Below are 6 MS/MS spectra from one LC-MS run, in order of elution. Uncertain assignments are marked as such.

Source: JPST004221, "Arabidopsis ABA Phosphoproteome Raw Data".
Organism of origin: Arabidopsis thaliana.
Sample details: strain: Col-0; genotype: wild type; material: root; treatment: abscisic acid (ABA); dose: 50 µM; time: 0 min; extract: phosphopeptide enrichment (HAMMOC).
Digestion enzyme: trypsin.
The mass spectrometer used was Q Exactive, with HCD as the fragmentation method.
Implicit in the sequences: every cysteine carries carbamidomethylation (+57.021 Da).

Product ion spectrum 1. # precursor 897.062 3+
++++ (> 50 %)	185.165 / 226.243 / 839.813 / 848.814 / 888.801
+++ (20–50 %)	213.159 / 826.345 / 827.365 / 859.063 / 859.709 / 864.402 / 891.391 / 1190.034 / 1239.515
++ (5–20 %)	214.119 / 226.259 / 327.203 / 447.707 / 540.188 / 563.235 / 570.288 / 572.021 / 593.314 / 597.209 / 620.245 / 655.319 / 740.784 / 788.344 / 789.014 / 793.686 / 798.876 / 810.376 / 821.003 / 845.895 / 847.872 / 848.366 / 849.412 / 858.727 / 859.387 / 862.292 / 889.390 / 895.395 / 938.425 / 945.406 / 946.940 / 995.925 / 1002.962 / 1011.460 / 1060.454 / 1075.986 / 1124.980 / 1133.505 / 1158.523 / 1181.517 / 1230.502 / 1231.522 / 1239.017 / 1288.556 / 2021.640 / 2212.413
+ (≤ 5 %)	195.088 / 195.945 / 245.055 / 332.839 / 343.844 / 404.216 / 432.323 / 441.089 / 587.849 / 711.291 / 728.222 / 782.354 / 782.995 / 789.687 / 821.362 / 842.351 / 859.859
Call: IVNNEETTAHES[Phospho]ESLKGDNHQEK
Reliability: uncertain
Next best: IVNNEETTAHESES[Phospho]LKGDNHQEK, uncertain
The fragments leave the site open.
Fragment annotation (first sequence):
185.165	a_2
864.402	prec-H3PO4^3
1239.515	y_21^2 iso1
827.365	y_7
826.345	y_21^3
891.391	prec-NH3^3
1190.034	y_21-H3PO4^2
213.159	b_2
1011.460	y_18-H3PO4^2
1239.017	y_21^2
946.940	y_17-H3PO4^2
1060.454	y_18^2
655.319	y_5
570.288	b_5
995.925	y_17^2
327.203	b_3
1124.980	y_19^2
810.376	y_14-H3PO4^2
1075.986	y_19-H3PO4^2
945.406	y_16^2
1230.502	y_21-NH3^2
938.425	y_8-NH3
845.895	y_15-H3PO4^2
1158.523	b_21-H3PO4^2
1288.556	y_22^2
404.216	y_3

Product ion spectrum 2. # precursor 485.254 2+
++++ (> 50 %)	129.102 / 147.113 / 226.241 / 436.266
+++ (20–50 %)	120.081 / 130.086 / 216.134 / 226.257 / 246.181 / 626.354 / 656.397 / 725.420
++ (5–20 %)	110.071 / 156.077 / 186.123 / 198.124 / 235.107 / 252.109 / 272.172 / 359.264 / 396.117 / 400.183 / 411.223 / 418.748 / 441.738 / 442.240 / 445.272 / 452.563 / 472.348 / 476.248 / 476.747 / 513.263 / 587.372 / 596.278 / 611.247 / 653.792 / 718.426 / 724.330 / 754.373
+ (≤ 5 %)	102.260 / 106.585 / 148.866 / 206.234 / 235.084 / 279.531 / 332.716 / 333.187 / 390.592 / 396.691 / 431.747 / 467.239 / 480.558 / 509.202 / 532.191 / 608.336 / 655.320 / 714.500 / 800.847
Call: SKS[Phospho]DLIVK
Reliability: secure
Theoretical neutral mass: 968.4944 Da | Matched intensity: 63% | Bonds covered: 7 of 7 | Order taken from the database: none
Fragment annotation:
436.266	prec-H3PO4^2
129.102	y_1-H2O
147.113	y_1
656.397	y_6-H3PO4
246.181	y_2
216.134	b_2
725.420	b_7-H3PO4
130.086	y_1-NH3
626.354	b_6-H3PO4
724.330	b_6
754.373	y_6
611.247	b_5
513.263	b_5-H3PO4
198.124	b_2-H2O
442.240	y_7^2 iso1
359.264	y_3
441.738	y_7^2
396.117	internal-S[Phospho]DL
476.747	prec-H2O^2 iso1
476.248	prec-H2O^2
472.348	y_4
400.183	b_4-H3PO4
587.372	y_5
509.202	internal-S[Phospho]DLI

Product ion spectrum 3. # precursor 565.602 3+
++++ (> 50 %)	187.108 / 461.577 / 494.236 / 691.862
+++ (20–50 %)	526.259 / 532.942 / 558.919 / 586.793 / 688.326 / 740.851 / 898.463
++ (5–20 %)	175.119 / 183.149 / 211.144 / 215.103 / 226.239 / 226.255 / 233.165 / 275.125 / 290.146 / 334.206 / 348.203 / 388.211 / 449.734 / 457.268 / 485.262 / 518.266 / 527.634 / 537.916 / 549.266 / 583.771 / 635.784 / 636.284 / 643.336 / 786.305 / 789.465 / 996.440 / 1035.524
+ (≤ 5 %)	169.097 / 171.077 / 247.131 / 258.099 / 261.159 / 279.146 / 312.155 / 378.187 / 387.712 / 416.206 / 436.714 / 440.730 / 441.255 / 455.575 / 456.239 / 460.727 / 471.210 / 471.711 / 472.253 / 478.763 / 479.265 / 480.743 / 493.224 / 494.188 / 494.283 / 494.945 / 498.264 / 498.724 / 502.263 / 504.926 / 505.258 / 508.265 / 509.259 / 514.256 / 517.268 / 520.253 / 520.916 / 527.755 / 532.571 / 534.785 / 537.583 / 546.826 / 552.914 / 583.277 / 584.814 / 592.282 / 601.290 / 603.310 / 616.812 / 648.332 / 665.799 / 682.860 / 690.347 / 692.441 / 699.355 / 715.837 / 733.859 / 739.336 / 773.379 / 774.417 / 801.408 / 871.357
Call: DVPIHHPLSELS[Phospho]DR
Reliability: probable
Next best: DVPIHHPLS[Phospho]ELSDR, outside chance
The fragments leave the site open.
Theoretical neutral mass: 1693.7825 Da | Matched intensity: 58% | Bonds covered: 7 of 13 | Order taken from the database: D1-V2, P7-L8, S9-S12
Fragment annotation (first sequence):
187.108	a_2
691.862	y_12-H3PO4^2
494.236	y_12^3
898.463	y_8-H3PO4
532.942	prec-H3PO4^3
740.851	y_12^2
586.793	y_10-H3PO4^2
688.326	y_6-H3PO4
348.203	internal-PIH
485.262	internal-PIHH
215.103	b_2
183.149	internal-PI-CO
449.734	y_8-H3PO4^2
275.125	internal-HH
175.119	y_1
1035.524	y_9-H3PO4
518.266	y_9-H3PO4^2
388.211	internal-IHH
290.146	y_2
643.336	y_11-H3PO4^2
786.305	y_6
996.440	y_8
211.144	internal-PI
636.284	y_10^2 iso1
635.784	y_10^2
699.355	b_6
498.724	y_8^2
801.408	y_7-H3PO4
601.290	y_5-H3PO4
312.155	b_3
472.253	y_4-H3PO4
247.131	internal-HH-CO

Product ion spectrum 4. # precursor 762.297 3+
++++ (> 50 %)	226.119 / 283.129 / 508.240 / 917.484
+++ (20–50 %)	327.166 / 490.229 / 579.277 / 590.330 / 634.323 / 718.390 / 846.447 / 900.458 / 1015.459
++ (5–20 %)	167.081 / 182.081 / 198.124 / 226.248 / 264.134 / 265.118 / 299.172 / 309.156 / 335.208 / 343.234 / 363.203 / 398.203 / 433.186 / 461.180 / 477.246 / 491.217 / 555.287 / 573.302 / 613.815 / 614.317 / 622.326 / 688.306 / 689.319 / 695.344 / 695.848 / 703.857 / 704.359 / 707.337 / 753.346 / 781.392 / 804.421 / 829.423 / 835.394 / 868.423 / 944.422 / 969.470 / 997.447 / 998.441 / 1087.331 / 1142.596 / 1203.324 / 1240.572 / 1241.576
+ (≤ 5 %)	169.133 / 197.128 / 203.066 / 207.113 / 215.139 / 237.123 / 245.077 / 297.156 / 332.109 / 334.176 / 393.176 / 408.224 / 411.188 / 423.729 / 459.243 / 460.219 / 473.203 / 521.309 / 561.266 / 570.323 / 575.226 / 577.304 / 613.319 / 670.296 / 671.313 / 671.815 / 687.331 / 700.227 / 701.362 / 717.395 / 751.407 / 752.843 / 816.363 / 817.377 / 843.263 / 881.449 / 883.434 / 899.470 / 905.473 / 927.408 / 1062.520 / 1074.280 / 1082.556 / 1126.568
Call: SDETS[Phospho]DDEDELTSFGSM[Oxidation]PVK
Reliability: uncertain
Next best: SDET[Phospho]SDDEDELTSFGSM[Oxidation]PVK, outside chance
The fragments leave the site open.
Fragment annotation (first sequence):
634.323	y_6
868.423	y_8
781.392	y_7
969.470	y_9
309.156	y_6-NH3^2
1203.324	b_10
343.234	y_3
804.421	y_8-CH4SO
570.323	y_6-CH4SO
203.066	b_2
577.304	y_5
1074.280	b_9
717.395	y_7-CH4SO
332.109	b_3
905.473	y_9-CH4SO
237.123	y_4-NH3^2
1082.556	y_10

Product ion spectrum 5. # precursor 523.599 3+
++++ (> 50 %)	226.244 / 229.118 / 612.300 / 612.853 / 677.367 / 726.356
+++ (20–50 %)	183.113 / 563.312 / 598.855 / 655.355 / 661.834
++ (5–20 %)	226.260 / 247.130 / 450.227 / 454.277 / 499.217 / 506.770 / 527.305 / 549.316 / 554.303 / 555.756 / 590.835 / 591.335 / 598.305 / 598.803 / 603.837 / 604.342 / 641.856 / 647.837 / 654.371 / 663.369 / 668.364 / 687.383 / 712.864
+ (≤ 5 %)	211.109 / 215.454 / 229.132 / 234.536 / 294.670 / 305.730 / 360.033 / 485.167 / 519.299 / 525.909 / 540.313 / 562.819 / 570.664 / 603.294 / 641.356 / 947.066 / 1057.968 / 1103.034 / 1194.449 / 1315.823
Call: FT[Phospho]SGRRPDLLVEV
Reliability: favoured
Next best: FTS[Phospho]GRRPDLLVEV, outside chance
The fragments leave the site open.
Fragment annotation (first sequence):
677.367	b_12-H3PO4^2
726.356	b_12^2
612.853	b_11-H3PO4^2
229.118	y_2-H2O
612.300	b_10^2
563.312	b_10-H3PO4^2
661.834	b_11^2
555.756	b_9^2
506.770	b_9-H3PO4^2
450.227	b_8-H3PO4^2
247.130	y_2
499.217	b_8^2
687.383	y_6
603.294	b_10-H2O^2
540.313	y_9-NH3^2

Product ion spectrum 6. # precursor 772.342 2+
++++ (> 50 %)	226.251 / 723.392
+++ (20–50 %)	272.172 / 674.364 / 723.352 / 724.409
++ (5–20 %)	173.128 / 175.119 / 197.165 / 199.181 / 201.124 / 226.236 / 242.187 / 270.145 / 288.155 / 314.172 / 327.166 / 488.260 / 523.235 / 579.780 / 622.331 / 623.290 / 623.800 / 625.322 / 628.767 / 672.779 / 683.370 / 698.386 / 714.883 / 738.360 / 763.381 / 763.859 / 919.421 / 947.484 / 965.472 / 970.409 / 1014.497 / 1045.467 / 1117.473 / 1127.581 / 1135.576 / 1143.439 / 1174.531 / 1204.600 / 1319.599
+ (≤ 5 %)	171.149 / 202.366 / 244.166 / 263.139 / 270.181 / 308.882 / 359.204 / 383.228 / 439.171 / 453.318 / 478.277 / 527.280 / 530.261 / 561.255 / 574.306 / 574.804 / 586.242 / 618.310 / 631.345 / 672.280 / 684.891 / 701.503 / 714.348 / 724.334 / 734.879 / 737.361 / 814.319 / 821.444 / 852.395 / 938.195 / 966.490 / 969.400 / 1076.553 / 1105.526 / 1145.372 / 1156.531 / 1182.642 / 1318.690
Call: SLSIGS[Phospho]PVHFS[Phospho]PR
Reliability: secure
Theoretical neutral mass: 1542.6633 Da | Matched intensity: 32% | Bonds covered: 8 of 12 | Order taken from the database: S1-L2, G5-S6, P7-H9
Fragment annotation:
272.172	y_2
723.352	prec-H3PO4^2
173.128	a_2
623.290	y_11-H3PO4^2
201.124	b_2
1045.467	y_9-H3PO4
919.421	y_7
523.235	y_9-H3PO4^2
288.155	b_3
175.119	y_1
1174.531	b_11-H3PO4
270.145	b_3-H2O
1143.439	y_9
625.322	y_5-H3PO4
488.260	y_4-H3PO4
672.779	y_11^2 iso1
628.767	y_10^2
579.780	y_10-H3PO4^2
821.444	y_7-H3PO4
383.228	b_4-H2O
672.280	y_11^2
586.242	y_4
439.171	y_3
527.280	b_6-H3PO4